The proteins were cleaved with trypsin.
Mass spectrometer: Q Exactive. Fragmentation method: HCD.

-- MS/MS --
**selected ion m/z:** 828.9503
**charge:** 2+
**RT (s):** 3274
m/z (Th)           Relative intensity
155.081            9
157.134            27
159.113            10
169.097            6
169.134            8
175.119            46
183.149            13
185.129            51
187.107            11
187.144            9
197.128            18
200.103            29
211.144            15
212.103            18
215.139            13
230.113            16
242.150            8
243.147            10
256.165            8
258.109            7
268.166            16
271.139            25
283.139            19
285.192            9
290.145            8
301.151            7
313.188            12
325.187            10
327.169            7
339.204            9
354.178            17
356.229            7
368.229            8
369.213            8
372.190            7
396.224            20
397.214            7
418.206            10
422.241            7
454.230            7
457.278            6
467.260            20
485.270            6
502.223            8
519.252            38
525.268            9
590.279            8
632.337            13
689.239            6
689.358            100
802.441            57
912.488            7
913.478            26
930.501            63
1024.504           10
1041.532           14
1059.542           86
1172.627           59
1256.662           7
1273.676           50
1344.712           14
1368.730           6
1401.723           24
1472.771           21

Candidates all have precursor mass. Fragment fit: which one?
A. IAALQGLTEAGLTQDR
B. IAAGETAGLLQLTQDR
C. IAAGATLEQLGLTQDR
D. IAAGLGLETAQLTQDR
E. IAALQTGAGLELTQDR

C
For the b and y ions, the match counts are 10 for A, 11 for B, 18 for C, 11 for D and 10 for E.

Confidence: near certain
Fragment assignments:
157.134	a2
175.119	y1
185.129	b2
187.144	internal TL-CO
197.128	internal TL-H2O
200.103	internal AAG
212.103	internal TQ-H2O
215.139	internal TL
230.113	internal TQ
242.150	internal QL
256.165	b3
258.109	internal EQ
271.139	internal AAGA
285.192	a4
290.145	y2
301.151	internal AGAT
313.188	b4
418.206	y3
457.278	a6
467.260	b6-H2O
485.270	b6
502.223	y4-NH3
519.252	y4
632.337	y5
689.358	y6
802.441	y7
912.488	y8-H2O
913.478	y8-NH3
930.501	y8
1041.532	y9-H2O
1059.542	y9
1172.627	y10
1273.676	y11
1344.712	y12
1401.723	y13
1472.771	y14